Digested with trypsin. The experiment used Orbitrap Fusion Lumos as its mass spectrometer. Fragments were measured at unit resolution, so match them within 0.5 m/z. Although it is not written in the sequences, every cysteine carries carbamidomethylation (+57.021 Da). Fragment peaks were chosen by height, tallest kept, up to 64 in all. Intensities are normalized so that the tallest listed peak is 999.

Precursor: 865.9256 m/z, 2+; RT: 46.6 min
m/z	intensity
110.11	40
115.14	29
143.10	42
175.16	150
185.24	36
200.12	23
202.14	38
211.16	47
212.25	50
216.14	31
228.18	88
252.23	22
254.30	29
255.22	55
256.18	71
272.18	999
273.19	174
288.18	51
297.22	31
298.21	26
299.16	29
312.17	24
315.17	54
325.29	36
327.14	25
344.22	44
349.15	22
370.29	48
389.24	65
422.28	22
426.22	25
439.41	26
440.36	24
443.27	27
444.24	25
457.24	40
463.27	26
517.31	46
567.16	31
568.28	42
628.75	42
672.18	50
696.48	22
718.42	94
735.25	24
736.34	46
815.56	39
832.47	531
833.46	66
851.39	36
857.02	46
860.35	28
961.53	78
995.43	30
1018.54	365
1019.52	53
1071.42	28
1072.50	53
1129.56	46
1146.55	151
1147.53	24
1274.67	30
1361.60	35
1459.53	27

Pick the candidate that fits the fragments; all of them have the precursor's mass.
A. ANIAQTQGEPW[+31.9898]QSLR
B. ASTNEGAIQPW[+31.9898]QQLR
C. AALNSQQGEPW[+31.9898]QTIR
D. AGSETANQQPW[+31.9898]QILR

C.

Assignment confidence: very likely
Annotation: y1 175.16, y2 288.18, y3 389.24, y4 517.31, y5 735.25, y6 832.47, y7 961.53, y8 1018.54, y9 1146.55, y10 1274.67, y11 1361.60, b2 143.10, b3 256.18, b4 370.29, b5 457.24, y5-NH3 718.42, y9-NH3 1129.56, b6-NH3 568.28, a2 115.14, a3 228.18, precursor-H2O²⁺ 857.02, y6 isotope 833.46, y8 isotope 1019.52, y9 isotope 1147.53